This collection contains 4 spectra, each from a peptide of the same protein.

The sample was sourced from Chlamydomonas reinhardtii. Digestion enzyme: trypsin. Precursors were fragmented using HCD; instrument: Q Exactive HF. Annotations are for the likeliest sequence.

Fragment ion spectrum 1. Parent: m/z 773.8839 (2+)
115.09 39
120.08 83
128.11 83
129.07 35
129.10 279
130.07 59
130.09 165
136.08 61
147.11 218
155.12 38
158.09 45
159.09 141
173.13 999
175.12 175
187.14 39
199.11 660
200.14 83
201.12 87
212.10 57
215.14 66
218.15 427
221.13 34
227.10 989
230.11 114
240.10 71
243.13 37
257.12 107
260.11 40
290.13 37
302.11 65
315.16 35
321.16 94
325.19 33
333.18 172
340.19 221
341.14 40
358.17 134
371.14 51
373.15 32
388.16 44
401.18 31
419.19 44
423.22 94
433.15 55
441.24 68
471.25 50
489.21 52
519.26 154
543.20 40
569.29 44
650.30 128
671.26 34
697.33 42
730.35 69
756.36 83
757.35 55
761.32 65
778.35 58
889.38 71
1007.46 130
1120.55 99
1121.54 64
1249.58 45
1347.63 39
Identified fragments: y1+ +K 147.11, y2+ +A 218.15, y3+ +D 333.18, y4+ +W 519.26, y5+ +M 650.30, y6+ +Q 778.35, y8+ +TQ 1007.46, y9+ +L 1120.55, y10+ +E 1249.58, b2+ +TV 201.12, y1-H2O+ 129.10, y1-NH3+ 130.09, y2-H2O+ 200.14, y3-H2O+ 315.16, y6-NH3+ 761.32, y7-NH3+ 889.38, a2+ 173.13, internal PEL 340.19, internal TQQ 358.17, internal WDA 373.15, internal QQM 388.16, internal MWD 433.15, internal PELT 441.24, internal LTQQ 471.25, internal PELTQ 569.29, Imm-W 159.09
Assignment: TVPELTQQMWDAK
How sure: firm
Could also be: nothing close

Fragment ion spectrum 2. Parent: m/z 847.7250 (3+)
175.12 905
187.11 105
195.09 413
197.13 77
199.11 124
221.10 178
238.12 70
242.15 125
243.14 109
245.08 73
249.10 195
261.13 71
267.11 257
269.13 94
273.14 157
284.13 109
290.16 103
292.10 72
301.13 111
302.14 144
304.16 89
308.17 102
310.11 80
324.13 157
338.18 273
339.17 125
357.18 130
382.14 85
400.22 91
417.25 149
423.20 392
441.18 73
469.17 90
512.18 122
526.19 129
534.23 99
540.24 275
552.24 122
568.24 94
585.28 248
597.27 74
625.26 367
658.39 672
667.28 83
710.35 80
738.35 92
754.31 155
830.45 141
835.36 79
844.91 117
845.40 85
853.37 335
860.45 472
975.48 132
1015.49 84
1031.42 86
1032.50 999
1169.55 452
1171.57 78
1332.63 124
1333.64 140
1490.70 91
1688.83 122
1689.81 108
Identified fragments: y1+ +R 175.12, y2+ +E 304.16, y3+ +L 417.25, y5+ +LQ 658.39, y7+ +SD 860.45, y8+ +D 975.48, y9+ +G 1032.50, y10+ +H 1169.55, y10++ 585.28, y11+ +Y 1332.63, y13+ +GT 1490.70, y15++ +PT 844.91, b2+ +VS 187.11, b3+ +D 302.14, b5+ +EH 568.24, b6+ +G 625.26, b7+ +I 738.35, b8+ +D 853.37, y3-NH3+ 400.22, y9-NH3+ 1015.49, b3-H2O+ 284.13, b8-H2O+ 835.36, a5+ 540.24, a6+ 597.27, a7+ 710.35, internal HG 195.09, internal PT 199.11, internal LQ 242.15, internal LE 243.14, internal DE 245.08, internal EH-H2O 249.10, internal EH 267.11, internal YH-CO 273.14, internal YH 301.13, internal HGI 308.17, internal HGD 310.11, internal EHG 324.13, internal DLQ 357.18, internal DEH 382.14, internal HGID 423.20, internal SDEH 469.17, y11+ iso1 1333.64
Assignment: VSDEHGIDPTGTYHGDSDLQLER
How sure: firm
Could also be: nothing close

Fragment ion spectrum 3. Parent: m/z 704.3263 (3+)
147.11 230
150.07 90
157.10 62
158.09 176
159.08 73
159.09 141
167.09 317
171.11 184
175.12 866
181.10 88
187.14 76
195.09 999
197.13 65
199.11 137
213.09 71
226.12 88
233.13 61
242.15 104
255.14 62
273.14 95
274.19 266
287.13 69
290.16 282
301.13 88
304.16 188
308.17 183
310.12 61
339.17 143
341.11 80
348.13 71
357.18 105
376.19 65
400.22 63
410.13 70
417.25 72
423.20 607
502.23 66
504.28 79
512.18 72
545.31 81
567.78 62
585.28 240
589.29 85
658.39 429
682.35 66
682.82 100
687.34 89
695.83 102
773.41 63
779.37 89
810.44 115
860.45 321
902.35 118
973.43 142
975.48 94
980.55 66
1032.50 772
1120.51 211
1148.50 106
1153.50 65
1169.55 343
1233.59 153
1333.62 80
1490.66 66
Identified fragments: y1+ +R 175.12, y2+ +E 304.16, y3+ +L 417.25, y4+ +Q 545.31, y5+ +L 658.39, y6+ +D 773.41, y7+ +S 860.45, y8+ +D 975.48, y9+ +G 1032.50, y10+ +H 1169.55, y10++ 585.28, b2+ +HG 195.09, b3+ +I 308.17, b4+ +D 423.20, b8+ 779.37, y1-NH3+ 158.09, y2-NH3+ 287.13, y3-NH3+ 400.22, b3-H2O+ 290.16, a2+ 167.09, internal TG 159.08, internal GI 171.11, internal PT-H2O 181.10, internal PT 199.11, internal DP 213.09, internal LQ 242.15, internal YH-CO 273.14, internal YH 301.13, internal HGD 310.12, internal DLQ 357.18
Assignment: HGIDPTGTYHGDSDLQLER
How sure: good
Could also be: nothing close

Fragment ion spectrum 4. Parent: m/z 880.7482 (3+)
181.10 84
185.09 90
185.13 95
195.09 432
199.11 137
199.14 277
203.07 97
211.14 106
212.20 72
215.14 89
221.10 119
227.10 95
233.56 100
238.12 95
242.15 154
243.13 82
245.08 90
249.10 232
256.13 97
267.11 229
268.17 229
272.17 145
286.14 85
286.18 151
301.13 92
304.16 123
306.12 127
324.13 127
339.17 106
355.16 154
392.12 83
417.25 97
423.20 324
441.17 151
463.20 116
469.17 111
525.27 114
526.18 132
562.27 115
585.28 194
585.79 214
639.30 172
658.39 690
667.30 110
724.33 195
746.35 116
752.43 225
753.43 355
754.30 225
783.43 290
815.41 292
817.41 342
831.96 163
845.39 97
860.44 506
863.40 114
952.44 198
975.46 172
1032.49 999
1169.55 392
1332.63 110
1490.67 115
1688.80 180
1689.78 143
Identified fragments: y2+ +ER 304.16, y3+ +L 417.25, y5+ +LQ 658.39, y7+ +SD 860.44, y8+ +D 975.46, y9+ +G 1032.49, y10+ +H 1169.55, y10++ 585.28, y11+ +Y 1332.63, y13+ +GT 1490.67, y15+ +PT 1688.80, b2+ +VV 199.14, b3+ +S 286.18, b6+ +DEH 667.30, b7+ +G 724.33, b9+ +ID 952.44, b3-H2O+ 268.17, internal PTG-H2O 238.12, internal PTG 256.13, internal GID 286.14, internal EHG-H2O 306.12, internal EHG 324.13, internal HGID 423.20, y10++ iso1 585.79
Assignment: VVSDEHGIDPTGTYHGDSDLQLER
How sure: firm
Could also be: nothing close

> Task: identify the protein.
Tubulin beta-1/beta-2 chain (TUBB1, P04690).

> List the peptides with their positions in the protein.
VVSDEHGIDPTGTYHGDSDLQLER (23-46), VSDEHGIDPTGTYHGDSDLQLER (24-46), HGIDPTGTYHGDSDLQLER (28-46), TVPELTQQMWDAK (285-297).

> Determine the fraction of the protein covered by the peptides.
That is 37 of 443 residues, so 8%.